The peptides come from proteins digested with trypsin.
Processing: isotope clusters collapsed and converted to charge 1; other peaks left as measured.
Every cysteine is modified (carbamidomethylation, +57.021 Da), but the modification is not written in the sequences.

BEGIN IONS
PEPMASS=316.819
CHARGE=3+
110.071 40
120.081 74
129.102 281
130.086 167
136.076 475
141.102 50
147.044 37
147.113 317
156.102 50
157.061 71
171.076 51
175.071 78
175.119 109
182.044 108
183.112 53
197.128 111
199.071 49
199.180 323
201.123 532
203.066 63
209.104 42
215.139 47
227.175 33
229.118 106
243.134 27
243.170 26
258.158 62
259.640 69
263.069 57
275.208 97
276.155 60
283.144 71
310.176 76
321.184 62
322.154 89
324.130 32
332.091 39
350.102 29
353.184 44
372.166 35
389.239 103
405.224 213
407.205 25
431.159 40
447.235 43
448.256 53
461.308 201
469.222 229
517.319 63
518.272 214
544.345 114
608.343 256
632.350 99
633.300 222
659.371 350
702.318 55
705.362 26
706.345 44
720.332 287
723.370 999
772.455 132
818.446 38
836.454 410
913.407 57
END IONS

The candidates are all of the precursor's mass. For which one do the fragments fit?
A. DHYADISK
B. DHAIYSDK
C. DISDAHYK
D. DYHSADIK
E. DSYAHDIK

DISDAHYK, labeled C.

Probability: 0.99
Peaks accounted for:
* 147.113 = y1
* 310.176 = y2
* 447.235 = y3
* 518.272 = y4
* 259.640 = y4++
* 633.300 = y5
* 720.332 = y6
* 229.118 = b2
* 129.102 = y1-H2O
* 130.086 = y1-NH3
* 702.318 = y6-H2O
* 201.123 = a2
* 324.130 = int DAH
* 372.166 = int AHY
* 110.071 = imm. H
* 136.076 = imm. Y